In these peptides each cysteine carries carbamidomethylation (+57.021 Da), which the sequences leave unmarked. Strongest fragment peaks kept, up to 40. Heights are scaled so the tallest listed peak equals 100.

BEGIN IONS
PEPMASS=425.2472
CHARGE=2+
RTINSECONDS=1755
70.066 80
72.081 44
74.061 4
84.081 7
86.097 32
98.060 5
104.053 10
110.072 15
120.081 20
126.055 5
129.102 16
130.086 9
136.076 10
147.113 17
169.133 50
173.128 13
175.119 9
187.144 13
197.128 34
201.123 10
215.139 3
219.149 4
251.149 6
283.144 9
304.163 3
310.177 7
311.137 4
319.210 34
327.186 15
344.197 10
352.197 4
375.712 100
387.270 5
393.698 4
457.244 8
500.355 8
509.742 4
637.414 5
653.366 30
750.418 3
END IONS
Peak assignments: y6++ = 375.71; immonium P = 70.07; a2+ = 169.13; immonium V = 72.08; b2+ = 197.13; y5+ = 653.37; immonium F = 120.08; y1+ = 147.11; y1-H2O+ = 129.10; y5++ = 327.19; immonium Y = 136.08; internal PVF = 344.20; y1-NH3+ = 130.09; internal FY-CO = 283.14; y3+ = 457.24; immonium K-NH3 = 84.08; y2+ = 310.18; internal FY = 311.14; y6+ = 750.42
First choice: VPPVFYK, firm
Molecular formula: C44H64N8O9 | Mass error: +0.3 ppm | Matched intensity: 71% | Bond coverage: 5 of 6 | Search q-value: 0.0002 | From protein: Peptidase A1 domain-containing protein (PSYICH_LOCUS2317, A0A9P0CCU8) | Location: 187-193

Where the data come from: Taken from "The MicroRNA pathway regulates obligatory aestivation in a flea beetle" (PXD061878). Species sampled: Psylliodes chrysocephalus. Digested with trypsin. Recorded with HCD fragmentation (instrument: Q Exactive).